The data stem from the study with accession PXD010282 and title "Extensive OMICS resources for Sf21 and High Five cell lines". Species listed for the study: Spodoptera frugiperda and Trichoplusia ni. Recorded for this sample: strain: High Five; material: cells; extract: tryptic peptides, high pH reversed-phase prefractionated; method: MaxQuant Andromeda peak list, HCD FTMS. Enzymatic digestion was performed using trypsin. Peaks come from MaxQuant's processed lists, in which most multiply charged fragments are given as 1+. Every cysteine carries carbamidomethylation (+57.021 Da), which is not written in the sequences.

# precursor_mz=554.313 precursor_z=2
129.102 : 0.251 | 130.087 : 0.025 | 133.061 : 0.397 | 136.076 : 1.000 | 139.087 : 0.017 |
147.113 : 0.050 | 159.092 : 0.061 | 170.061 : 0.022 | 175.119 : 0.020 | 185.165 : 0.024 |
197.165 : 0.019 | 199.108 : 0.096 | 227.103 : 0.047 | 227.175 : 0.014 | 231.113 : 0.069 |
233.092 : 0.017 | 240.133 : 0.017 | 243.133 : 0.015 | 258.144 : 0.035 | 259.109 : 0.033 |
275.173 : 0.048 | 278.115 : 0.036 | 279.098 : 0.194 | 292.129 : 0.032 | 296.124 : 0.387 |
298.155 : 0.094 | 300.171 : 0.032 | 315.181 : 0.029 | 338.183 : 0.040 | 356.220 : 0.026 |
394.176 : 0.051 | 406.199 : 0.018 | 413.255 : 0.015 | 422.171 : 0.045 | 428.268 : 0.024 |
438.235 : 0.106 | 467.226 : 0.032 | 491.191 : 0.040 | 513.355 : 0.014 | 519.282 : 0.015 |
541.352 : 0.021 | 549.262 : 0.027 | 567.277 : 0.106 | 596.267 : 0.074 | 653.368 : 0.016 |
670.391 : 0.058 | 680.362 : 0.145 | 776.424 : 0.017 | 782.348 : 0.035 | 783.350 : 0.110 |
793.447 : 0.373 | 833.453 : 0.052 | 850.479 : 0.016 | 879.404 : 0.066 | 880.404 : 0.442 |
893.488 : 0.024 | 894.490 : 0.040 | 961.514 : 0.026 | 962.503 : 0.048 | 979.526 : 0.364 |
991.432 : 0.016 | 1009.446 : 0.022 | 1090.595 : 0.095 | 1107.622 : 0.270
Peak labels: y1 +K 147.113, y2 +Q 275.173, y3 +Y 438.235, y4 +E 567.277, y5 +I 680.362, y6 +L 793.447, y7 +W 979.526, b2 +KW 315.181, b3 +L 428.268, b4 +I 541.352, b5 +E 670.391, b6 +Y 833.453, b7 +Q 961.514, y1-18 129.102, y1-17 130.087, y2-17 258.144, y4-18 549.262, y6-17 776.424, y7-17 962.503, b2-17 298.155, b5-17 653.368, a4 513.355, precursor 1107.622, int LI 227.175, int IE 243.133, int YQ 292.129, int WL 300.171, int LIE 356.220, int IEY 406.199, int WLI 413.255, int LIEY 519.282, immonium Y 136.076, immonium W 159.092
Shortlist:
1) KWLIEYQK (0.99)
PTMs: none; Calculated monoisotopic mass: 1106.6124 Da; Share of listed intensity explained: 57%; Bond coverage: 7 of 7; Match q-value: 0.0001; Measured neutral mass: 1106.611 Da; Order not fixed by the main ion series: none